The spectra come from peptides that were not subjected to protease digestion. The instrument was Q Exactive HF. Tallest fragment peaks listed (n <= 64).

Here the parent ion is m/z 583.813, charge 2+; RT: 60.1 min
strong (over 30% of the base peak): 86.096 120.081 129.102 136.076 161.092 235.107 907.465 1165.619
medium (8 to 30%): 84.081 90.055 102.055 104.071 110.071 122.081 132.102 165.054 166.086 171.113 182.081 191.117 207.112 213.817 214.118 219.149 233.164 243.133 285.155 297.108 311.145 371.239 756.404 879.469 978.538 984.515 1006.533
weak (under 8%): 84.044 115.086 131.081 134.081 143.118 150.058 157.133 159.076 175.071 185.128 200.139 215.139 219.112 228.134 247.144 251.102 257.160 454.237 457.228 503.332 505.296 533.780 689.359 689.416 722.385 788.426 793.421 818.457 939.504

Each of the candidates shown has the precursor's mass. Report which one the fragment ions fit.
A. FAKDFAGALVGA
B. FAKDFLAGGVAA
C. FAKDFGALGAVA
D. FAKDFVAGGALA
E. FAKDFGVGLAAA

Option: B; peptide: FAKDFLAGGVAA.

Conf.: secure
Fragment matches:
86.096,imm(L/I)
161.092,y2
120.081,imm(F)
907.465,b9
978.538,a10
84.081,imm(K-NH3)
879.469,a9
1006.533,b10
191.117,a2
285.155,int AGGV
214.118,int GGV
90.055,y1
219.112,b2
228.134,int GVA
454.237,b9++
722.385,b6
793.421,b7